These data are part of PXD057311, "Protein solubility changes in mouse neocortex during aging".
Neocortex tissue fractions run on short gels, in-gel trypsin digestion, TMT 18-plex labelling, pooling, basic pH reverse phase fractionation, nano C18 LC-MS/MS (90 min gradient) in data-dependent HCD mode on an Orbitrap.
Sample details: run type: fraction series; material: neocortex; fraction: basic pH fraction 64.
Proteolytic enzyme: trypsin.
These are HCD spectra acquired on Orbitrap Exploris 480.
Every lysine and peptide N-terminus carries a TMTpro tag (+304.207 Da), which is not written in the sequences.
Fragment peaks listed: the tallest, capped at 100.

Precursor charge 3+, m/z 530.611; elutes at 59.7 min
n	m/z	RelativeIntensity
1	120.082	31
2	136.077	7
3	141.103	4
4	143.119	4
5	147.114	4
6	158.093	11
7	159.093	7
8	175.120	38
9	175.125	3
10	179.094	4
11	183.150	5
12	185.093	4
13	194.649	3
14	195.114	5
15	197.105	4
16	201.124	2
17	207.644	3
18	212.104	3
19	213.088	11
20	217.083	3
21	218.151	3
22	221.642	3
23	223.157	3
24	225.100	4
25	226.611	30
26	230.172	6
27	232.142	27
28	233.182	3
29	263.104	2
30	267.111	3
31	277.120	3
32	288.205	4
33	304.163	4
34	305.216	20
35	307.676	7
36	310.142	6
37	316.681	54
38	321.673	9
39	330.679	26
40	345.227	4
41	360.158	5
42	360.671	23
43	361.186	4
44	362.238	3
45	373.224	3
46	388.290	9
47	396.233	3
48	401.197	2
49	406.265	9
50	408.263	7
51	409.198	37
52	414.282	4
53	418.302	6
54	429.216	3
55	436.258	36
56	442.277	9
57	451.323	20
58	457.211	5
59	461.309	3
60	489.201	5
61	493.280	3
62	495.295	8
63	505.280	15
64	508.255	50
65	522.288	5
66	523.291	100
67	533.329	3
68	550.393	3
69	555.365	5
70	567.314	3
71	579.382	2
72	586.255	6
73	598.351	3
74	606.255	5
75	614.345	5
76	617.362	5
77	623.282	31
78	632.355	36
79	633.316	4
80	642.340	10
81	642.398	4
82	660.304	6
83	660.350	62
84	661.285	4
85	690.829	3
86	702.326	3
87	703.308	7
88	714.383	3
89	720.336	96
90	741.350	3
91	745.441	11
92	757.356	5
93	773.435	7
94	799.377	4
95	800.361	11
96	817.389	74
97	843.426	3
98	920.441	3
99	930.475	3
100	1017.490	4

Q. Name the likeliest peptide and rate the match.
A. MSHLPPDFEGR [high]

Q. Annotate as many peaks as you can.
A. 175.120 [y1]; 232.142 [y2]; 361.186 [y3]; 508.255 [y4]; 623.282 [y5]; 720.336 [y6]; 360.671 [y6^2]; 817.389 [y7]; 409.198 [y7^2]; 930.475 [y8]; 436.258 [b1]; 523.291 [b2]; 660.350 [b3]; 330.679 [b3^2]; 773.435 [b4]; 158.093 [y1-NH3]; 606.255 [y5-NH3]; 702.326 [y6-H2O]; 703.308 [y6-NH3]; 799.377 [y7-H2O]; 800.361 [y7-NH3]; 505.280 [b2-H2O]; 642.340 [b3-H2O]; 321.673 [b3-H2O^2]; 408.263 [a1]; 495.295 [a2]; 632.355 [a3]; 745.441 [a4]; 185.093 [internal PD-CO]; 195.114 [internal PP]; 197.105 [internal SH-CO]; 213.088 [internal PD]; 225.100 [internal SH]; 263.104 [internal DF]; 277.120 [internal FE]; 310.142 [internal PPD]; 360.158 [internal PDF]; 457.211 [internal PPDF]; 489.201 [internal PDFE]; 586.255 [internal PPDFE]; 120.082 [imm F]; 305.216 [tag ion]

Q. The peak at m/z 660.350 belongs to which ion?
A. m/z 660.350: b3, the first 3 residues (MSH), charge 1+.

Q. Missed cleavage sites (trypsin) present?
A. None.

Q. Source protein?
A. Vacuolar protein sorting-associated protein 28 homolog (Vps28, Q9D1C8), residues 167 to 177.

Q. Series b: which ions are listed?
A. b1, b2, b3 and b4.